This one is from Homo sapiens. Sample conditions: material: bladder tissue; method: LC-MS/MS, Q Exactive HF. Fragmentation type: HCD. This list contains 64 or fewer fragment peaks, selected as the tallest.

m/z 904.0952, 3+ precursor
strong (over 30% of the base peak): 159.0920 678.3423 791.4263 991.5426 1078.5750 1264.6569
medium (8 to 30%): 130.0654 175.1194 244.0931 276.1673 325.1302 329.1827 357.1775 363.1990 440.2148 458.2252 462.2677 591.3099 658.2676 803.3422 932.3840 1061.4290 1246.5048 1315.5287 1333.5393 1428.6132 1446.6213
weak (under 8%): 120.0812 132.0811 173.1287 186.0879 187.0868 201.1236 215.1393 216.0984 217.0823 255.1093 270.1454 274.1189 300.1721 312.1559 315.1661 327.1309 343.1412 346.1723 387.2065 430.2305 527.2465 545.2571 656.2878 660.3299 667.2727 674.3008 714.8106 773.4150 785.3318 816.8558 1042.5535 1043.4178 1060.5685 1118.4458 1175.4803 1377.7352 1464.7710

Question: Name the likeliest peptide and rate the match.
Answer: AGDLTSEEEEGQSLWSSILSEVSTR - 99%

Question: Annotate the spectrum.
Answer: 159.0920 is Imm-W, 173.1287 is int. SL-CO, 175.1194 is y1, 186.0879 is int. GQ, 201.1236 is int. SL, 215.1393 is int. LT, 216.0984 is a3, 217.0823 is int. SE, 244.0931 is b3, 274.1189 is int. WS, 276.1673 is y2, 300.1721 is int. LW, 329.1827 is a4, 346.1723 is y3-NH3, 357.1775 is b4, 363.1990 is y3, 430.2305 is a5, 440.2148 is b5-H2O, 458.2252 is b5, 462.2677 is y4, 527.2465 is b6-H2O, 545.2571 is b6, 591.3099 is y5, 656.2878 is b7-H2O, 660.3299 is y6-H2O, 674.3008 is b7, 678.3423 is y6, 773.4150 is y7-H2O, 785.3318 is b8-H2O, 791.4263 is y7, 803.3422 is b8, 932.3840 is b9, 991.5426 is y9, 1043.4178 is b10-H2O, 1060.5685 is y10-H2O, 1061.4290 is b10, 1078.5750 is y10, 1118.4458 is b11, 1246.5048 is b12, 1264.6569 is y11, 1315.5287 is b13-H2O, 1333.5393 is b13, 1377.7352 is y12, 1428.6132 is b14-H2O, 1446.6213 is b14, 1464.7710 is y13

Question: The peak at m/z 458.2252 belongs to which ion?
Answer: Assignment for m/z 458.2252: b5, i.e. the first 5 residues (AGDLT), charge 1+.

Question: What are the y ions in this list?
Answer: y1, y2, y3, y4, y5, y6, y7, y9, y10, y11, y12 and y13.

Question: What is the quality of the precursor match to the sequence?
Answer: Taking 904.0945 as the calculated m/z, the error equals +0.8 ppm.

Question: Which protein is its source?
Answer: Cytoplasmic dynein 1 light intermediate chain 2 (DYNC1LI2, O43237), residues 22 to 46.